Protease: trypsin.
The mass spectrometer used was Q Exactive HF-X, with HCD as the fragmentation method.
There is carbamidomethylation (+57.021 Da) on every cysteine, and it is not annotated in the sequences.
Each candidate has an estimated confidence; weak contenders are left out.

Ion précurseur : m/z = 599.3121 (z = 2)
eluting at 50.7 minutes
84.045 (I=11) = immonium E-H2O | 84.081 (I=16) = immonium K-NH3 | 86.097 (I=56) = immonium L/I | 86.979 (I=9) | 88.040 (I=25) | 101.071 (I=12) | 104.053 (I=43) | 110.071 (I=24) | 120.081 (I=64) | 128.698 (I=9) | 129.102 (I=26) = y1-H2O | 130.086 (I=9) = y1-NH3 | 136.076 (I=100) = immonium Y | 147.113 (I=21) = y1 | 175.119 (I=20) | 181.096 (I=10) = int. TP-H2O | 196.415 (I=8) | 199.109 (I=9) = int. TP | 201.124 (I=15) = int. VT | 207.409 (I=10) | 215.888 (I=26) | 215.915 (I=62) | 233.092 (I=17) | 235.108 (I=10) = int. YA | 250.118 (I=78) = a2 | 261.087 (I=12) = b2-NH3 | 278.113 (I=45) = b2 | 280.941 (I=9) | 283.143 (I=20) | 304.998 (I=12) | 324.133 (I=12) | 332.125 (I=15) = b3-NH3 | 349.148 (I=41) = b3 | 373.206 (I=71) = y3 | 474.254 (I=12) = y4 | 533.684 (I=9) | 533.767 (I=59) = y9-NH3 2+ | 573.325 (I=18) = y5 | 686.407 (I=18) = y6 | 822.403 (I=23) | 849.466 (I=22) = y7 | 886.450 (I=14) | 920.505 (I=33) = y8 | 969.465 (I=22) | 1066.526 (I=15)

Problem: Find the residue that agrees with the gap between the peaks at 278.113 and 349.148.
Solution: They sit 71.035 apart, and that matches alanine (A) (residue mass 71.037).

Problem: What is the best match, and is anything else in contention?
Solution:
#1 NYAYIVTPEK (confidence 99%)

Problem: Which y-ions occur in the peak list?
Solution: y1, y3, y4, y5, y6, y7 and y8.

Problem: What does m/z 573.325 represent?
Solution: The peak at m/z 573.325 is y5: the last 5 residues (VTPEK), charge 1+.

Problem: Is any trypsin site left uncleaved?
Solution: No missed cleavages.

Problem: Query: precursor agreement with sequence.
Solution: Theoretical m/z 599.3111; mass error +1.6 ppm.